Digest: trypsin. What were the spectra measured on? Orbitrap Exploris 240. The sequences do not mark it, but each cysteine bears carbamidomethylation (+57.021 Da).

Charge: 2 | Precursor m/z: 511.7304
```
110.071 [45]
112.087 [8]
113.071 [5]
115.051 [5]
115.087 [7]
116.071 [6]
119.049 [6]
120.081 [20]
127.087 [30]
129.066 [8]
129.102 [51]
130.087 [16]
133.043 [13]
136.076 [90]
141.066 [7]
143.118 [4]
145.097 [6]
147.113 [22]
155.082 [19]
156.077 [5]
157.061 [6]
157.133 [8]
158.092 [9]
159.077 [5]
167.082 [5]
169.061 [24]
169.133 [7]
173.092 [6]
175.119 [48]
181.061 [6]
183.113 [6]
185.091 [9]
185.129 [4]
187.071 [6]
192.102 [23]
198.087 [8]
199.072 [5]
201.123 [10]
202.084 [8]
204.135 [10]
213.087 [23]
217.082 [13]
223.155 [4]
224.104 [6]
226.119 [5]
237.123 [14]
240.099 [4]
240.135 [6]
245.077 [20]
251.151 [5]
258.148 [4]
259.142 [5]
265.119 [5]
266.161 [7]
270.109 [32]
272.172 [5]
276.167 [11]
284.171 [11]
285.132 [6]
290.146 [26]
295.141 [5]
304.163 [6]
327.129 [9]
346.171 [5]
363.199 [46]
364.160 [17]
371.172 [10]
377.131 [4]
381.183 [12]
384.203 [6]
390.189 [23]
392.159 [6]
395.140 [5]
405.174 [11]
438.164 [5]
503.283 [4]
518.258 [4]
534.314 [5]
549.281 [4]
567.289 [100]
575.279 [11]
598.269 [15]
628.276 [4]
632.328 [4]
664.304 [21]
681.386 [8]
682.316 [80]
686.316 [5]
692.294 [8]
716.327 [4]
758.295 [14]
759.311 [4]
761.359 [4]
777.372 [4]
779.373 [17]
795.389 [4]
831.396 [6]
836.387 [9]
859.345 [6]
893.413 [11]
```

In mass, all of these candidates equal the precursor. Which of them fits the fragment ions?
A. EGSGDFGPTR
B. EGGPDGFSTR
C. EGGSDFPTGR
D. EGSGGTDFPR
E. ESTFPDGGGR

Answer B: EGGPDGFSTR.

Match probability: 99%
Fragment assignments: y1 +R = 175.119, y2 +T = 276.167, y3 +S = 363.199, y5 +GF = 567.289, y6 +D = 682.316, y7 +P = 779.373, y7 2+ = 390.189, y8 +G = 836.387, y9 +G = 893.413, b2 +EG = 187.071, y1-NH3 = 158.092, y2-NH3 = 259.142, y3-NH3 = 346.171, y5-H2O = 549.281, y6-H2O = 664.304, y7-H2O = 761.359, y7-H2O 2+ = 381.183, b2-H2O = 169.061, b5-H2O = 438.164, a2 = 159.077, internal-GPD = 270.109, internal-GGPD = 327.129, Imm-R-NH3 = 112.087, Imm-F = 120.081